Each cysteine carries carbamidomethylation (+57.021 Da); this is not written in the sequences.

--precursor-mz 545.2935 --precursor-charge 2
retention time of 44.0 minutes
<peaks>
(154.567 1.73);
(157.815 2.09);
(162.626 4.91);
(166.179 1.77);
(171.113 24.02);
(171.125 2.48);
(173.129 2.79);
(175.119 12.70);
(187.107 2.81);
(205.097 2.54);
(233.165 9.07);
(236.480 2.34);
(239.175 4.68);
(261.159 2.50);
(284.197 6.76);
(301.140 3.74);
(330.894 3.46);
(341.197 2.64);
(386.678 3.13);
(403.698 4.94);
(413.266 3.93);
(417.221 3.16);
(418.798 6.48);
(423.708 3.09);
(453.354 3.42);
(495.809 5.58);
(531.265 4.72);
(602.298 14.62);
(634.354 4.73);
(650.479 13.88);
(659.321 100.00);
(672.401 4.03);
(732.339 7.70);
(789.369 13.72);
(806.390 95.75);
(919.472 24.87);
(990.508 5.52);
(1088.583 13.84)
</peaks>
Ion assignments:
175.119 → y(1)
417.221 → y(3)
531.265 → y(4)
602.298 → y(5)
659.321 → y(6)
806.390 → y(7)
403.698 → y(7)²⁺
919.472 → y(8)
990.508 → y(9)
171.113 → b(2)
284.197 → b(3)
789.369 → y(7)-NH3
205.097 → FG internal
233.165 → LF-CO internal
261.159 → LF internal
First choice: VALFGANQNR
Assignment confidence: confident
Other candidates: none close
Mods: none
Chemical formula: C47H76N16O14
Error: -0.2 ppm
Explained intensity: 76%
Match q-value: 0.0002
Protein match: V-type proton ATPase subunit E 1-like (LOC113048548, A0A6P6K234)
Position in protein: 213-222
Order not fixed by the main ion series: Q8-N9

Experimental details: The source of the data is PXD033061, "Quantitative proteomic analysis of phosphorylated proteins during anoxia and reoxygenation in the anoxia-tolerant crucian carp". Taxon: Carassius carassius. The proteins had been digested by trypsin. Instrument: Q Exactive.